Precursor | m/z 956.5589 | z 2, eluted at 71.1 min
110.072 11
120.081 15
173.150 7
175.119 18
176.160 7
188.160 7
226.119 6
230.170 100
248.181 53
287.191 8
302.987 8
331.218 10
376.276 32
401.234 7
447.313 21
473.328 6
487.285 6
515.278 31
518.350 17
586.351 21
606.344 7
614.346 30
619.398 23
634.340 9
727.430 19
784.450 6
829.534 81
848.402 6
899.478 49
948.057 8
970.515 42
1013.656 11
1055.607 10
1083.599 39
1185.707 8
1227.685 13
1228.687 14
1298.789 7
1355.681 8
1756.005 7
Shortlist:
1. (tmt)-GNNVLGDAIPITAAK(tmt) 99%
Modified residues: a TMT 6/10/11-plex tag on the N-terminus and a TMT 6/10/11-plex tag on K15
Elemental formula: C79[13C]8H148N20[15N]2O25
Theoretical neutral mass: 1911.1195 Da
Intensity explained: 73%
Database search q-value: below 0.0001
Protein: Nebulin (NEB, F6U1P4)
Observed mass: 1911.103 Da
Peaks accounted for: 230.170 is intact tag, 829.534 is y6, 899.478 is b7, 970.515 is b8, 1083.599 is b9, 376.276 is y1, 515.278 is b3, 614.346 is b4, 619.398 is y4, 586.351 is a4, 447.313 is y2, 727.430 is b5, 518.350 is y3, 1013.656 is y8, 1055.607 is a9, 287.191 is b1, 1185.707 is y10, 948.057 is p-NH3²⁺, 401.234 is b2, 1298.789 is y11, 487.285 is a3, 784.450 is b6

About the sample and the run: Organism of origin: Equus caballus. Recorded for this sample: strain: Warmblood; material: gluteus medius muscle; mixed groups: myofibrillar myopathy and control horses in one TMT10 set; extract: RIPA buffer protein extract, tryptic peptides. Digestion: trypsin. Acquisition was done on Q Exactive HF.